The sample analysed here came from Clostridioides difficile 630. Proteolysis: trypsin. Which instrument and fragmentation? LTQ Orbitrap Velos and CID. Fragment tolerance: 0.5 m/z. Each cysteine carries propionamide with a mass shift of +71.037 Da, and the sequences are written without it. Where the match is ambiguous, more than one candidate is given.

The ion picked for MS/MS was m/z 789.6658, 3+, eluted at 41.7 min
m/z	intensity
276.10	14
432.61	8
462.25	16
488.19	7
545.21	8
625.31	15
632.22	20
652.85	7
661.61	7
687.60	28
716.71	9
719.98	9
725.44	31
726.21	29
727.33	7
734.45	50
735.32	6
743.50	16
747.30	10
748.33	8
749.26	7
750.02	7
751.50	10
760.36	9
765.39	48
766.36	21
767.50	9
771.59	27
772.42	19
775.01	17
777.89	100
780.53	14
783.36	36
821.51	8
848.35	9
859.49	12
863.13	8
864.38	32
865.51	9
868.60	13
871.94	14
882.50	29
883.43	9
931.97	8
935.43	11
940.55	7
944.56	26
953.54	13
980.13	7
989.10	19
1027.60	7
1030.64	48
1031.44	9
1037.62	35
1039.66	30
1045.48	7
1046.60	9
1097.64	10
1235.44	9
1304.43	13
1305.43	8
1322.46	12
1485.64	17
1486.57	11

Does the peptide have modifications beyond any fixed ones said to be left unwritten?
None to report.

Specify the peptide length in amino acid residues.
Peptide length = 23 residues.

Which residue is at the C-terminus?
Arginine, written R.

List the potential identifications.
1. SSDPTGSDTSGNESYVGTYADTR - near certain, 99%

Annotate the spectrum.
y2 at 276.10, y4 at 462.25, b5 at 488.19, b6 at 545.21, y5 at 625.31, b7 at 632.22, b14-H2O²⁺ at 652.85, b14²⁺ at 661.61, y13²⁺ at 716.71, b15-H2O²⁺ at 734.45, b15²⁺ at 743.50, b8 at 747.30, y14-H2O²⁺ at 751.50, y14²⁺ at 760.36, y7-H2O at 765.39, y7-H2O 13C at 766.36, y7 at 783.36, b17²⁺ at 821.51, b9 at 848.35, y16-H2O²⁺ at 859.49, b18-H2O²⁺ at 863.13, y8-H2O at 864.38, y8-H2O 13C at 865.51, y16²⁺ at 868.60, b18²⁺ at 871.94, y8 at 882.50, y8 13C at 883.43, b10 at 935.43, y18²⁺ at 940.55, b19-H2O²⁺ at 944.56, b19²⁺ at 953.54, b20-H2O²⁺ at 980.13, b20²⁺ at 989.10, y9-H2O at 1027.60, y20-H2O²⁺ at 1030.64, b21-H2O²⁺ at 1037.62, y20²⁺ at 1039.66, y9 at 1045.48, b21²⁺ at 1046.60, b13 at 1235.44, b14-H2O at 1304.43, b14-H2O 13C at 1305.43, b14 at 1322.46, b15 at 1485.64, b15 13C at 1486.57

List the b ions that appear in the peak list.
b5, b6, b7, b8, b9, b10, b13, b14, b15, b17, b18, b19, b20 and b21.